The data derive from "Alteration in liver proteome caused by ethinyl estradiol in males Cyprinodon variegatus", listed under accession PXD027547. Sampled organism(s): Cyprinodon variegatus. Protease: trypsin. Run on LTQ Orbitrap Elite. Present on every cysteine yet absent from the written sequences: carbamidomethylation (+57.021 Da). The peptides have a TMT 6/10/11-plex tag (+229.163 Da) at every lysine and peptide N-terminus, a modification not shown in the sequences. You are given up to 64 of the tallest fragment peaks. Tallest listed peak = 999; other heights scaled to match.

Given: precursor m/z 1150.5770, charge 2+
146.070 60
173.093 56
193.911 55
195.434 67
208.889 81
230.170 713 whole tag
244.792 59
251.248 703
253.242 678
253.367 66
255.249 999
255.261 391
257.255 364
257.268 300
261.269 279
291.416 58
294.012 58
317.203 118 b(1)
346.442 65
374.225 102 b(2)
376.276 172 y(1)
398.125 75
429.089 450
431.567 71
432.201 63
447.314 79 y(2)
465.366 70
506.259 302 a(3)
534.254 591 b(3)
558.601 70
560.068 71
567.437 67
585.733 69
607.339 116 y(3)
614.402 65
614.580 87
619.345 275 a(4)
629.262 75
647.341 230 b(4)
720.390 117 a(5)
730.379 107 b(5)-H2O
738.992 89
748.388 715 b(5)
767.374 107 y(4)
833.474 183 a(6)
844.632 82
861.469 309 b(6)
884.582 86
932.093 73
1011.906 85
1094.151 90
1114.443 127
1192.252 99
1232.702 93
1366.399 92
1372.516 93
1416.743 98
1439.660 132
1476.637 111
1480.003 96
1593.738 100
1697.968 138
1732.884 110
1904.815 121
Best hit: SGCITIIGGGDTATCCAK - very strong
PTMs: only the fixed ones; Chemical formula: C88[13C]8H164N24[15N]2O32S3; Share of listed intensity explained: 36%; Measured neutral mass: 2299.139 Da; Order taken from the database: I7-T14